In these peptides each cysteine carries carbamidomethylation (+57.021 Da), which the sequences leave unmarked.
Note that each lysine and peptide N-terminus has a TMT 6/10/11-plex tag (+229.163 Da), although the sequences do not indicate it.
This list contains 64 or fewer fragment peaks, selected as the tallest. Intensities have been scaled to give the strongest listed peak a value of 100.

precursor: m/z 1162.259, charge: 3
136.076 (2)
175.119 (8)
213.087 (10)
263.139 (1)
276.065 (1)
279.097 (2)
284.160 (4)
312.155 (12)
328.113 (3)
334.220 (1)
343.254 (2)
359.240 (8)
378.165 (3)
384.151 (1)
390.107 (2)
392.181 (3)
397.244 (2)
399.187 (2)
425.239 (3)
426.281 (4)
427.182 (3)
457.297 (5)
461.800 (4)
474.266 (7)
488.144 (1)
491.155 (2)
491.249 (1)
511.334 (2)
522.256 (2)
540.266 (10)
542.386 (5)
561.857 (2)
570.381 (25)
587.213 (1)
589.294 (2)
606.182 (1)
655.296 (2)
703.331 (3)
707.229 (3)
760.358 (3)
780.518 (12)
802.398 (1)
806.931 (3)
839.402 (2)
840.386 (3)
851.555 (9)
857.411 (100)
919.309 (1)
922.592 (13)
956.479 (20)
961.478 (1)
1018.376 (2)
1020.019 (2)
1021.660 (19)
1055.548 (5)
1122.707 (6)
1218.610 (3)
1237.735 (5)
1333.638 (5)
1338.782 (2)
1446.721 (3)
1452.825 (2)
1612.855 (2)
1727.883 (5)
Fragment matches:
mz,ion
857.41,y8
570.38,b3
956.48,y9
1021.66,b8
922.59,b7
312.16,int PDV
780.52,b5
213.09,int DP
540.27,int PDVID
851.56,b6
359.24,y3
175.12,y1
474.27,y4
1122.71,b9
457.30,b2
1727.88,b14
1055.55,y10
1237.74,b10
542.39,a3
1333.64,y12
427.18,int DPDV
760.36,y7
425.24,int PDVI
328.11,int DPD
1218.61,y11
703.33,y6
378.17,int DYV
1446.72,y13
840.39,y8-NH3
392.18,int IDY
1338.78,b11
136.08,immonium Y
1452.83,b12
279.10,int DY
390.11,int NCD
491.16,int DTNC
343.25,b1
839.40,y8-H2O
589.29,y5
1612.86,b13
491.25,int VIDY
488.14,int CDPD
263.14,int YV
276.07,int CD
384.15,int PGND
First choice: LNIPIAAVTDTNCDPDVIDYVVPGNDDAIR
Confidence in the match: very strong, 99%
Runners-up: none
Mods: only the fixed ones; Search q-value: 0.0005; Protein match: Small ribosomal subunit protein uS2 (rpsB, A0A6P1ZKW0); Residues: 179-208; Protein's organism: Oceanidesulfovibrio marinus; Observed mass: 3483.755 Da; Order not shown by the fragments: P4-I5, P15-V17, A28-I29

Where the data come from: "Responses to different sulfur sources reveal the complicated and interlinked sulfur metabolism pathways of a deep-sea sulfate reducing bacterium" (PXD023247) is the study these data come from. The sample was taken from Oceanidesulfovibrio marinus. Sample conditions: run type: fraction series; strain: CS1; material: cells. Digestion: trypsin. The instrument in this experiment was Q Exactive Plus; ions were fragmented by HCD.